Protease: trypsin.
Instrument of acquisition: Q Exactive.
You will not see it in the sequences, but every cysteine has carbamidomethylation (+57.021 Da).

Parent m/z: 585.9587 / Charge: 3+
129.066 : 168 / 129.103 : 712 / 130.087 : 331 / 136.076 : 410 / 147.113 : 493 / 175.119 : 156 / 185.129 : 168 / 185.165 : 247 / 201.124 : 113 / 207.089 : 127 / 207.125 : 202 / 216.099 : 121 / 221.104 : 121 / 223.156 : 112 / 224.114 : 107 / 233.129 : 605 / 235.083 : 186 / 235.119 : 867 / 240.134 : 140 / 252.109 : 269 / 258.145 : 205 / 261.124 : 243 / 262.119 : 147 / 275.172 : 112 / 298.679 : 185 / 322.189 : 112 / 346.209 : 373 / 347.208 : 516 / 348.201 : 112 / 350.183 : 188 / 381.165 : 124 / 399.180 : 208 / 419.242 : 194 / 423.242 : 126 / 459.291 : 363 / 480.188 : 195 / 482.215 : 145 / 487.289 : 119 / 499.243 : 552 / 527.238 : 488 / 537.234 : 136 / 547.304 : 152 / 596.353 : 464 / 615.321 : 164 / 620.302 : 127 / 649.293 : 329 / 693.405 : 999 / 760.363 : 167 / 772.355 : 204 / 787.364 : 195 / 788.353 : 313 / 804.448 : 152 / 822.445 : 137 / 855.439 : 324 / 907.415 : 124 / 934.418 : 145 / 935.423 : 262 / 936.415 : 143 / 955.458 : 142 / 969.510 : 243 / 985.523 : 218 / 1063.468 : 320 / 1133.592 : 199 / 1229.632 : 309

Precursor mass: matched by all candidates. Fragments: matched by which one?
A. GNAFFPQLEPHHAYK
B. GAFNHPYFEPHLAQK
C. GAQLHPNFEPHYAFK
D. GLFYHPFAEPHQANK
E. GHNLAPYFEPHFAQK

B
Tally of matched b and y ions: 1 for A, 18 for B, 2 for C, 1 for D and 3 for E.

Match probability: 99%
Peak annotations: 129.066 -> b2 | 129.103 -> y1-H2O | 130.087 -> y1-NH3 | 136.076 -> immonium Y | 147.113 -> y1 | 185.129 -> int LA | 207.125 -> int HP-CO | 224.114 -> int NH-CO | 233.129 -> int PY-CO | 235.119 -> int HP | 252.109 -> int NH | 258.145 -> y2-NH3 | 261.124 -> int PY | 262.119 -> int FN | 275.172 -> y2 | 298.679 -> y5++ | 322.189 -> int HLA | 346.209 -> y3 | 347.208 -> y6++ | 399.180 -> int FNH | 419.242 -> int PHLA | 459.291 -> y4 | 499.243 -> a5 | 527.238 -> b5 | 537.234 -> int PYFE | 547.304 -> int PHLAQ | 596.353 -> y5 | 615.321 -> y10++ | 649.293 -> b11++ | 693.405 -> y6 | 787.364 -> b7 | 804.448 -> y7-H2O | 822.445 -> y7 | 934.418 -> b8 | 969.510 -> y8 | 1063.468 -> b9 | 1229.632 -> y10